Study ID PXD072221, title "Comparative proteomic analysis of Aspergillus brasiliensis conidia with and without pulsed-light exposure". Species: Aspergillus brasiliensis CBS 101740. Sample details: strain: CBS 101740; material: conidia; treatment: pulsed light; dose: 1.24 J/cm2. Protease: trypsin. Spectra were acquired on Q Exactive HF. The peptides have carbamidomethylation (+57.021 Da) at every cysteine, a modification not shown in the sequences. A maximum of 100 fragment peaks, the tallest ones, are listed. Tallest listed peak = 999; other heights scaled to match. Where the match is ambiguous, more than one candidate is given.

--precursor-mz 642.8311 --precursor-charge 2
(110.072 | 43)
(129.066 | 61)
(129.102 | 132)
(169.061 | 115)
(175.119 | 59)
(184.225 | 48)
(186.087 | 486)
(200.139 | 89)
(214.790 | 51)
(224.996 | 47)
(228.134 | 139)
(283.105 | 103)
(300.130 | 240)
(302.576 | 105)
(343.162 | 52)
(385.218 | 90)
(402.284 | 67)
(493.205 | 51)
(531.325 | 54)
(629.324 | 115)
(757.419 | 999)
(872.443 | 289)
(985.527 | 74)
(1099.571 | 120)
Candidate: GQNLDPEEVRK
P(correct): 99%
Other possibilities: nothing close
PTMs: none | Precursor mass error: +0.5 ppm | Share of listed intensity explained: 84% | From protein: Xylulose 5-phosphate/Fructose 6-phosphate phosphoketolase N-terminal domain-containing protein (ASPBRDRAFT_137379, A0A1L9U589) | Taxon: Aspergillus brasiliensis | Measured neutral mass: 1283.648 Da | Residues whose order the peaks leave open: G1-Q2, P6-E7, V9-K11
Assigned peaks: 129.102 = y1-H2O, 169.061 = b2-NH3, 186.087 = b2, 200.139 = NL-CO internal, 228.134 = NL internal, 283.105 = b3-NH3, 300.130 = b3, 343.162 = NLD internal, 385.218 = EVR internal, 402.284 = y3, 531.325 = y4, 757.419 = y6, 872.443 = y7, 985.527 = y8, 1099.571 = y9